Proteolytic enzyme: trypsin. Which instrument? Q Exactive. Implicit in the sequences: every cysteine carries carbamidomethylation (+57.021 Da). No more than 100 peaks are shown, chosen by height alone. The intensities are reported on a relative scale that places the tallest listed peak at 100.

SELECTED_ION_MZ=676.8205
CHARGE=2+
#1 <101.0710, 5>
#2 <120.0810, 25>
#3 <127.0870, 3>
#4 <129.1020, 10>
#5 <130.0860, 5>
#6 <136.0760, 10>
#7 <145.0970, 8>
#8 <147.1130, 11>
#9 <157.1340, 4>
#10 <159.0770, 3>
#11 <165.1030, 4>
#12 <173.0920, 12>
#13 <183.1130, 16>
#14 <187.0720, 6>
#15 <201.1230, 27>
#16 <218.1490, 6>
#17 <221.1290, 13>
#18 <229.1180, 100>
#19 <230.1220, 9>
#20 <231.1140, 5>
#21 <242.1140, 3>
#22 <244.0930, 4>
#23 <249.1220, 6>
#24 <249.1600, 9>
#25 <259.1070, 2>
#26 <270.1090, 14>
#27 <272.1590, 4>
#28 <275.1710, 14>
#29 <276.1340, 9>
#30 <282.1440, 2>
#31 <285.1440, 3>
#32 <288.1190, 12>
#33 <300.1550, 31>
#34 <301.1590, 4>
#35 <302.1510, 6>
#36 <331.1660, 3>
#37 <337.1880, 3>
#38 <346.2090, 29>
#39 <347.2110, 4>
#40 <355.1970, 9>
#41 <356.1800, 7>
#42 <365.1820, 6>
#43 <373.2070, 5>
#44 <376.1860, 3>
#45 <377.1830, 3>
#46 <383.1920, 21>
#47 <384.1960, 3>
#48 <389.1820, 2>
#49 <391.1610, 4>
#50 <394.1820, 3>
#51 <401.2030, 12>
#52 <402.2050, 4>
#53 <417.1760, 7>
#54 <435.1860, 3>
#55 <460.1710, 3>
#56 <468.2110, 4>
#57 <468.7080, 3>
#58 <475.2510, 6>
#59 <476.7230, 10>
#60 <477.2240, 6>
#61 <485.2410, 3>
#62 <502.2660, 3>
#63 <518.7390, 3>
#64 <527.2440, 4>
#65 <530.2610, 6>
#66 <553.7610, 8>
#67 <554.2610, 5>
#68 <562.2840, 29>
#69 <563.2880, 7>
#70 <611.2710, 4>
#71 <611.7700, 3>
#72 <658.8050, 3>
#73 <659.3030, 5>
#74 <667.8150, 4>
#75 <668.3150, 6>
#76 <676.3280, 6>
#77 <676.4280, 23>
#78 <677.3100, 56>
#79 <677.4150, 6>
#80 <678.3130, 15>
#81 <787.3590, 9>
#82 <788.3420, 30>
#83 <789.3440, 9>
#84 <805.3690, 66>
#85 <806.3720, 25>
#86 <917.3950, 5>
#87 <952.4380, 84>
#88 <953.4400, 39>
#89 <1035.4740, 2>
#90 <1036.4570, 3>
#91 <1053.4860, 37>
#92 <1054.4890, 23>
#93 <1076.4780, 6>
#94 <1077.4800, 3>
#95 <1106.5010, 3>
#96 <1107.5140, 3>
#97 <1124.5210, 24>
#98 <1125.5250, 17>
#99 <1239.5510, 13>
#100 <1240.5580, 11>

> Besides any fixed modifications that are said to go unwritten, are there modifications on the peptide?
None.

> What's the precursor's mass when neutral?
The m/z less the proton mass (1.00728), all multiplied by 2, is 1351.626 Da.

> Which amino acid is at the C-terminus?
Lysine (K).

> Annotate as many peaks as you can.
mz,ion
229.1180,b2
952.4380,y9
805.3690,y8
953.4400,y9 M+1
1053.4860,y10
300.1550,b3
788.3420,y8-NH3
346.2090,y4
562.2840,y6
201.1230,a2
120.0810,F immonium
806.3720,y8 M+1
1124.5210,y11
1054.4890,y10 M+1
383.1920,b4-H2O
1125.5250,y11 M+1
275.1710,y3
270.1090,int. DAT-H2O
1239.5510,y12
221.1290,int. TF-CO
401.2030,b4
173.0920,int. AT
288.1190,int. DAT
147.1130,y1
1240.5580,y12 M+1
129.1020,y1-H2O
476.7230,y9++
789.3440,y8-NH3 M+1
787.3590,y8-H2O
276.1340,int. FQ
230.1220,b2 M+1
145.0970,int. AT-CO
553.7610,y11-H2O++
563.2880,y6 M+1
477.2240,y9++ M+1
530.2610,b5-H2O
249.1220,int. TF
668.3150,p-H2O++ M+1
187.0720,int. DA
475.2510,y5
218.1490,y2
130.0860,y1-NH3
659.3030,b6-NH3
231.1140,int. TF-H2O
554.2610,y11-H2O++ M+1
101.0710,Q immonium
373.2070,a4
347.2110,y4 M+1
402.2050,b4 M+1
667.8150,p-H2O++
391.1610,int. FQD
527.2440,y10++
611.2710,y12-H2O++
468.2110,y9-NH3++
301.1590,b3 M+1
244.0930,int. QD
272.1590,a3
1036.4570,y10-NH3
611.7700,y12-H2O++ M+1
377.1830,int. TFQ
460.1710,int. QDSE
394.1820,y8-H2O++
468.7080,y9-NH3++ M+1
435.1860,int. DATF
1107.5140,y11-H2O M+1
1106.5010,y11-H2O
384.1960,b4-H2O M+1
159.0770,int. DA-CO
282.1440,b3-H2O
1035.4740,y10-H2O

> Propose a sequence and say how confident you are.
LDATFQDSEAGAK (0.99)

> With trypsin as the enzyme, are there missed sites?
None were missed.

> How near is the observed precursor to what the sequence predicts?
The computed m/z is 676.8201; the error is therefore +0.6 ppm.